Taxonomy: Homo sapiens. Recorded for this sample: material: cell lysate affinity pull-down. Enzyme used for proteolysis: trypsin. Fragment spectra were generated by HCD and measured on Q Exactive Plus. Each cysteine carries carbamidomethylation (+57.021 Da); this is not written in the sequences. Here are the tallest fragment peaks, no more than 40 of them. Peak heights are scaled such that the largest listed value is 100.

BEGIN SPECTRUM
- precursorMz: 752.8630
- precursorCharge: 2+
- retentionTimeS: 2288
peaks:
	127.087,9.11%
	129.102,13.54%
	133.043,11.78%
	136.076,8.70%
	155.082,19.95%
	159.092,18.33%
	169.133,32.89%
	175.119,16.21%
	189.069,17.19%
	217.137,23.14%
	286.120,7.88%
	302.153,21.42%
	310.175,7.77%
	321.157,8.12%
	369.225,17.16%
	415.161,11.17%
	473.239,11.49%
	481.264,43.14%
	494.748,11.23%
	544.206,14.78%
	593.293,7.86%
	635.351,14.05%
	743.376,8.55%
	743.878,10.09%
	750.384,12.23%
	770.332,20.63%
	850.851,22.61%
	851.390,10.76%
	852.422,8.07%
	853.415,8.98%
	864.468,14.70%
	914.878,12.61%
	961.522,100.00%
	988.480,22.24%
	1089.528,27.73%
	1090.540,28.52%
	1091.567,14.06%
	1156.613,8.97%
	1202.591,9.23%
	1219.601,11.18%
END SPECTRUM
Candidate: GPMEEPPQAQAPPR (secure, 99%)
Intensity explained: 41% | Bond coverage: 7 of 13 | Protein match: Drebrin (DBN1, Q16643) | Protein's organism: Homo sapiens
Explained peaks: 127.087 is a(2), 155.082 is b(2), 175.119 is y(1), 286.120 is b(3), 369.225 is y(3), 415.161 is b(4), 481.264 is y(9)^2+, 544.206 is b(5), 750.384 is y(7)-NH3, 864.468 is y(8), 961.522 is y(9), 1202.591 is y(11)-NH3, 1219.601 is y(11)